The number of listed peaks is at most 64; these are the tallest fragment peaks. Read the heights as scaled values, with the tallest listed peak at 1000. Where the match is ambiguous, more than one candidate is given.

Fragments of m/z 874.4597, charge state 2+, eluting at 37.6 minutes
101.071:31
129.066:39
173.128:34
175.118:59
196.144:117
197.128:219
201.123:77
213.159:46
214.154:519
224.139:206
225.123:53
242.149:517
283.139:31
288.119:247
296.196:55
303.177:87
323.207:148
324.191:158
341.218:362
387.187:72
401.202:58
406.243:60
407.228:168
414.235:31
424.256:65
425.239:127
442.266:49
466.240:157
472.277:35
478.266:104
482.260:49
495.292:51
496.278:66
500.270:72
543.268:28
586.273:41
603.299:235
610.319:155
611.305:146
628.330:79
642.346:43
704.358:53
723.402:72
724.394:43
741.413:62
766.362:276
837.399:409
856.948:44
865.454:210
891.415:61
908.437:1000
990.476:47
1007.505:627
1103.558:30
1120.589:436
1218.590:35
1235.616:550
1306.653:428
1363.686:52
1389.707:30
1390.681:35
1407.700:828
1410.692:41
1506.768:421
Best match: QLVTADLVAAYHYQR
Reliability: 99%
Formula: C79H122N22O23
Monoisotopic mass: 1746.9053 Da
Share of listed intensity explained: 89%
Bonds covered: 13 of 14
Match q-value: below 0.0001
Measured neutral mass: 1746.905 Da
Peak labels:
101.071 → a1
173.128 → int. VT-CO
175.118 → y1
201.123 → int. VT
213.159 → int. LV
214.154 → a2
224.139 → b2-H2O
225.123 → b2-NH3
242.149 → b2
288.119 → int. TAD
303.177 → y2
323.207 → b3-H2O
324.191 → b3-NH3
341.218 → b3
387.187 → int. VTAD
401.202 → int. TADL
424.256 → b4-H2O
425.239 → b4-NH3
442.266 → b4
466.240 → y3
495.292 → b5-H2O
496.278 → b5-NH3
586.273 → y4-NH3
603.299 → y4
610.319 → b6-H2O
611.305 → b6-NH3
628.330 → b6
704.358 → y12^2+
723.402 → b7-H2O
724.394 → b7-NH3
741.413 → b7
766.362 → y5
837.399 → y6
865.454 → prec-H2O^2+
891.415 → y7-NH3
908.437 → y7
990.476 → y8-NH3
1007.505 → y8
1103.558 → y9-NH3
1120.589 → y9
1218.590 → y10-NH3
1235.616 → y10
1306.653 → y11
1390.681 → y12-NH3
1407.700 → y12
1506.768 → y13

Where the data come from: Origin (species): Prevotella intermedia ATCC 25611 = DSM 20706. Sample conditions: strain: ATCC 25611. Digestion of the proteins employed trypsin. Data acquired on Orbitrap Fusion Lumos.